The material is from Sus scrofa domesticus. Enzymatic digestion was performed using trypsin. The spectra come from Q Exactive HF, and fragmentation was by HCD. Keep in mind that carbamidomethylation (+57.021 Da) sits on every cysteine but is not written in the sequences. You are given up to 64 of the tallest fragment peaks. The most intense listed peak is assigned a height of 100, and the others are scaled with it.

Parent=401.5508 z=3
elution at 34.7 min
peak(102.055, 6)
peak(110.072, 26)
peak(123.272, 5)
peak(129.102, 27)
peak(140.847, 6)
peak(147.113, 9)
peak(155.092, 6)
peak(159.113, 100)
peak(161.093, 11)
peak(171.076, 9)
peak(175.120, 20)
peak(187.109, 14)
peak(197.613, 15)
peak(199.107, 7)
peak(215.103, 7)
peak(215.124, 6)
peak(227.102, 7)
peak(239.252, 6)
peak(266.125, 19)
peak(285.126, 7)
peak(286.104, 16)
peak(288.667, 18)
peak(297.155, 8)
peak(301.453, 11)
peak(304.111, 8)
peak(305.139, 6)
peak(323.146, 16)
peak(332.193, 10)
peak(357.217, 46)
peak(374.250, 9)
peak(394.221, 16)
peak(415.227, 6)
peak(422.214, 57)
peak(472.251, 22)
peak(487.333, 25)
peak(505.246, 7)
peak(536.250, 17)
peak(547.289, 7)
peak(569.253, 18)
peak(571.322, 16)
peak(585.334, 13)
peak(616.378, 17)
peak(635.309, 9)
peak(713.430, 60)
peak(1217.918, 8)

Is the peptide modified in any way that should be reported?
None.

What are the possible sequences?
{"SVTSDPELARK": "99%"}

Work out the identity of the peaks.
E immonium 102.055 | y1-H2O 129.102 | y1 147.113 | a2 159.113 | b2 187.109 | internal TSD-H2O 286.104 | internal TSD 304.111 | y6 2+ 357.217 | y3 374.250 | y4 487.333 | b6-H2O 569.253 | y5 616.378 | y6 713.430